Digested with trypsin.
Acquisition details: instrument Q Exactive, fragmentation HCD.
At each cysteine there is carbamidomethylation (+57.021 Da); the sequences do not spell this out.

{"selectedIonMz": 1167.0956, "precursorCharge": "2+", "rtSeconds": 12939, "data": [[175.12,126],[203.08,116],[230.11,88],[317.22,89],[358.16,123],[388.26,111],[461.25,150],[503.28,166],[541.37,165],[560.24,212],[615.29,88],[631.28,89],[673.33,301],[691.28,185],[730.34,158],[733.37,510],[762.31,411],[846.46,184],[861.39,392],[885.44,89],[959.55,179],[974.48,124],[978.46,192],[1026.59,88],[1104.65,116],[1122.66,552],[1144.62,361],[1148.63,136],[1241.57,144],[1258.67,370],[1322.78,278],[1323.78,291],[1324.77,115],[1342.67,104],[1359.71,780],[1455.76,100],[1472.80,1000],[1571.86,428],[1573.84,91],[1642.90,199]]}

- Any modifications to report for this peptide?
  The answer is no.

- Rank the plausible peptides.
  AMLEDMAVLTNGQLITEDAGLK
P(correct): 0.99
Lower-ranked matches: none

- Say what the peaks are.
  1472.80 is y14, 1359.71 is y13, 733.37 is y7, 1571.86 is y15, 762.31 is b7, 861.39 is b8, 1258.67 is y12, 1144.62 is y11, 560.24 is b5, 1642.90 is y16, 691.28 is b6, 846.46 is y8, 959.55 is y9, 503.28 is y5, 974.48 is b9, 358.16 is internal LED, 203.08 is b2, 388.26 is y4, 1342.67 is y13-NH3, 1455.76 is y14-NH3, 317.22 is y3

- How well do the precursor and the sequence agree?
  We calculate m/z 1167.0900, so the error is +4.8 ppm.

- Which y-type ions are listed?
  y3, y4, y5, y7, y8, y9, y11, y12, y13, y14, y15 and y16.

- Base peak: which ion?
  The signal at m/z 1472.80 corresponds to y14, namely the last 14 residues (LTNGQLITEDAGLK), charge 1+.